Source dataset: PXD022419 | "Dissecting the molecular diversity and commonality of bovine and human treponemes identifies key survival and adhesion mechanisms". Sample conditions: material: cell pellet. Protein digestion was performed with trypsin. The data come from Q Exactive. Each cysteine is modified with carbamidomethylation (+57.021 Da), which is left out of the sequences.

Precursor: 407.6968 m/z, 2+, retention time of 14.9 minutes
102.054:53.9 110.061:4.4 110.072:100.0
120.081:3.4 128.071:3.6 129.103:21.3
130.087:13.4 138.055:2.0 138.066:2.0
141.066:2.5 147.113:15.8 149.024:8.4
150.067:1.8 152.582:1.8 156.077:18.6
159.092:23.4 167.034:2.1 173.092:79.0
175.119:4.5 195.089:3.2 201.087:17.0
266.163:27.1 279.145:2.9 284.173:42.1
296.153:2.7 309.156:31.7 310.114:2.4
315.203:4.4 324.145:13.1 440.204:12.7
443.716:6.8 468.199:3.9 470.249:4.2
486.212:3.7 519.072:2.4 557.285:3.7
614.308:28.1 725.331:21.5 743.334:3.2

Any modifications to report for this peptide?
No modifications to list.

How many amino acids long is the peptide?
Its length is 7 residues.

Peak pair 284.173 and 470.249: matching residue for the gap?
Observed 186.076, residue mass 186.079, matched to tryptophan (W).

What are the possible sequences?
AEGSWHK
Chance of being right: 99%
Could also be: n/a

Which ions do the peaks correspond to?
E immonium 102.054; H immonium 110.072; y1-H2O 129.103; y1-NH3 130.087; y1 147.113; W immonium 159.092; a2 173.092; b2 201.087; y2-H2O 266.163; y4²⁺ 279.145; y2 284.173; internal WH-CO 296.153; internal WH 324.145; internal GSWH 468.199; y3 470.249; y4 557.285; y5 614.308; y6-H2O 725.331

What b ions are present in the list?
b2.

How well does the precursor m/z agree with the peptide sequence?
With a calculated m/z of 407.6958, the error comes to +2.6 ppm.

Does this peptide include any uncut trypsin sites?
Zero.

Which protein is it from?
DUF2147 domain-containing protein (FUT82_13195, A0A0B7GRJ3, Treponema phagedenis), residues 101 to 107.